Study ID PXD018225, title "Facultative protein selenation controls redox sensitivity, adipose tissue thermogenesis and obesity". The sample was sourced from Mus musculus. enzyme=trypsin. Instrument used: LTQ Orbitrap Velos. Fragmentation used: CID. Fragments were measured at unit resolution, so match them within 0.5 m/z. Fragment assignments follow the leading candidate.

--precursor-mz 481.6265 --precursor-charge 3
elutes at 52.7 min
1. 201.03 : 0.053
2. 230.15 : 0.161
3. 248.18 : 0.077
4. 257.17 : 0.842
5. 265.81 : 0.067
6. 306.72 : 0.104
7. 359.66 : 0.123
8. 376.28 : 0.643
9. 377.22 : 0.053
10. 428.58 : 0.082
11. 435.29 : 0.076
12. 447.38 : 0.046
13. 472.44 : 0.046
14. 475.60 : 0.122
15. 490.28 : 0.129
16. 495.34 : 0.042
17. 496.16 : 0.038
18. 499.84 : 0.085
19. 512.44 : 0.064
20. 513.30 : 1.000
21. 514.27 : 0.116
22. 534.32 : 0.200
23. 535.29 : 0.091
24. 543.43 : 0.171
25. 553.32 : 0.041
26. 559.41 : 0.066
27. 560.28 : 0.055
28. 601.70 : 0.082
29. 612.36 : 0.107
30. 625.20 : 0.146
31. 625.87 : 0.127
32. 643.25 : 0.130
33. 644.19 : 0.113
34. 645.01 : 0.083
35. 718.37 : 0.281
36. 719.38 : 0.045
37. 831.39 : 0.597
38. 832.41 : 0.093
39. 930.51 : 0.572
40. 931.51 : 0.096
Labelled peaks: 257.17 (y2++), 306.72 (y3++), 359.66 (b3++), 376.28 (y1), 377.22 (y1 isotope), 475.60 (p-H2O+++), 490.28 (b2), 495.34 (y2-H2O), 513.30 (y2), 514.27 (y2 isotope), 534.32 (b6++), 612.36 (y3), 718.37 (b3), 719.38 (b3 isotope), 831.39 (b4), 832.41 (b4 isotope), 930.51 (b5), 931.51 (b5 isotope)
Call: [TMT6plex]-IFC[Nethylmaleimide]LVHK[TMT6plex]
Confidence: high
Molecular formula: C63[13C]8H113N13[15N]2O14S; Error: +3.8 ppm; Intensity explained: 73%; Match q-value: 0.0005; Neutral mass: 1441.858 Da